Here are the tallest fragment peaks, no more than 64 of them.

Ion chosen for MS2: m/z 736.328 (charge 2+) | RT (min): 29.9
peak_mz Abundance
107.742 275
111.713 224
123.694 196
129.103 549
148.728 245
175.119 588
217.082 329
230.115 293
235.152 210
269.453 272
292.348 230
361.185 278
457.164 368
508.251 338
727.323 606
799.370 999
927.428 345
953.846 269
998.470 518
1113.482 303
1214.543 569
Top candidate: QETDAQYQFADR
Probability: 99%
Modifications: none; Calculated monoisotopic mass: 1470.6375 Da; Protein: Eisosome protein 1 (ASPBRDRAFT_45014, A0A1L9UGF9); Location: 409-420; Organism: Aspergillus brasiliensis; Measured neutral mass: 1470.641 Da
Marked peaks: {"175.119": "y1", "217.082": "TD internal", "230.115": "a2", "361.185": "y3", "457.164": "b4-NH3", "508.251": "y4", "727.323": "precursor-H2O++", "799.370": "y6", "927.428": "y7", "998.470": "y8", "1113.482": "y9", "1214.543": "y10"}

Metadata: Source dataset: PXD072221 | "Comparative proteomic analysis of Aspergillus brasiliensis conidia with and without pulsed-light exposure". Sample organism: Aspergillus brasiliensis CBS 101740. The sample: strain: CBS 101740; material: conidia; treatment: pulsed light; dose: 1.24 J/cm2. enzyme=trypsin. Instrument used: Q Exactive HF.